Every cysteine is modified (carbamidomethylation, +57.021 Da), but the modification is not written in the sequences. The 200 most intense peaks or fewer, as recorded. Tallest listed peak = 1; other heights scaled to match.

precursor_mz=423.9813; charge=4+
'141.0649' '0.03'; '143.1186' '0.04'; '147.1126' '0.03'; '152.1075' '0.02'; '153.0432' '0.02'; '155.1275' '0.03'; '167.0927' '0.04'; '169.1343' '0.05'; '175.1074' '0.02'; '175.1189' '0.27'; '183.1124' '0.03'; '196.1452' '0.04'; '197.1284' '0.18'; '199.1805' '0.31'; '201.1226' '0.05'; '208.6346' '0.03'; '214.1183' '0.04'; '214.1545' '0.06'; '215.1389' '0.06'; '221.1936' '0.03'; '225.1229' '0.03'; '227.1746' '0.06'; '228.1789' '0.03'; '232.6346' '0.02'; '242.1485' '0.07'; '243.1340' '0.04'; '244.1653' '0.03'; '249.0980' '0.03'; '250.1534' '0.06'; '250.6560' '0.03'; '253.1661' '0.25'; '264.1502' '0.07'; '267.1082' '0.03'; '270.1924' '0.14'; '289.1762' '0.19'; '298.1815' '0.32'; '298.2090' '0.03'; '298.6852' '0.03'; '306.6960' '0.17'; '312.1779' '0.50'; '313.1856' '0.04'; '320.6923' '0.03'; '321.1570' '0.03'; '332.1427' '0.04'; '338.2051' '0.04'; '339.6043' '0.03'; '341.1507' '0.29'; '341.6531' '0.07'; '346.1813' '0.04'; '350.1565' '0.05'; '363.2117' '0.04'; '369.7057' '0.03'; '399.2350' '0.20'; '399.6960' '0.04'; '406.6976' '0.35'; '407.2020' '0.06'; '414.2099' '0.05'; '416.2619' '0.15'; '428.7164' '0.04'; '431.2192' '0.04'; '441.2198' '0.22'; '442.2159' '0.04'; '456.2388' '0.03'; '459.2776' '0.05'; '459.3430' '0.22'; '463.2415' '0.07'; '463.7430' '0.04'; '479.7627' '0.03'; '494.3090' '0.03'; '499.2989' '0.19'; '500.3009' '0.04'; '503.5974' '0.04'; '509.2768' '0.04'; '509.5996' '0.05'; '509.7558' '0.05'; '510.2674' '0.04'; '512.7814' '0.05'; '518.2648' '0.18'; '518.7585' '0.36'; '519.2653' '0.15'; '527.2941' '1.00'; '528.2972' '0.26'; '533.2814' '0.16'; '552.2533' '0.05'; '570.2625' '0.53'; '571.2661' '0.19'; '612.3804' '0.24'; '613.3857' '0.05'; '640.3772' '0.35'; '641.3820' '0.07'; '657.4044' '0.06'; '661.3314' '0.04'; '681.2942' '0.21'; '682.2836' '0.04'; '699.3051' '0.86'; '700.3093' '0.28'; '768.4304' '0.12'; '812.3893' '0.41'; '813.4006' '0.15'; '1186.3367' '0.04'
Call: LREQLQLLEEQ[Deamidated]HR
Probability: 99%
Other contenders: none close
Modified residues: deamidation on Q11 | Calculated mass: 1691.8955 Da | Intensity explained: 73% | Bond coverage: 11 of 12 | Source protein: Plectin (PLEC, Q15149)
Labelled peaks:
175.1189  y1
199.1805  internal LL-CO
214.1545  internal QL-CO
215.1389  internal LE-CO
225.1229  internal LE-H2O
227.1746  internal LL
242.1485  internal QL
243.1340  internal LE
253.1661  b2-NH3
264.1502  b4 2+
267.1082  internal Q[Deamidated]H
270.1924  b2
312.1779  y2
320.6923  b5 2+
341.1507  y5-H2O 2+
341.6531  y5-H2O 2+ iso1
350.1565  y5 2+
399.2350  b3
406.6976  y6 2+
407.2020  y6 2+ iso1
414.2099  internal REQ
441.2198  y3
463.2415  y7 2+
463.7430  y7 2+ iso1
499.2989  a4
500.3009  a4 iso1
510.2674  b4-NH3
518.2648  y8-H2O 2+
518.7585  y8-NH3 2+
519.2653  y8-NH3 2+ iso1
527.2941  b4
528.2972  b4 iso1
552.2533  y4-H2O
570.2625  y4
571.2661  y4 iso1
612.3804  a5
613.3857  a5 iso1
640.3772  b5
641.3820  b5 iso1
681.2942  y5-H2O
682.2836  y5-NH3
699.3051  y5
700.3093  y5 iso1
768.4304  b6
812.3893  y6

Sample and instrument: The specimen is from Homo sapiens. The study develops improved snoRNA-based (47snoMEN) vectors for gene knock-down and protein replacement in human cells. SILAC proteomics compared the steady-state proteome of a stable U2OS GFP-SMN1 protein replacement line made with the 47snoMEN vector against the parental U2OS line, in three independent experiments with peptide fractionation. Sample conditions: strain: U2OS; material: whole cell lysate; method: SILAC (light vs heavy arginine), Q Exactive Top10 DDA. Digestion was done with trypsin. Fragmentation method: HCD.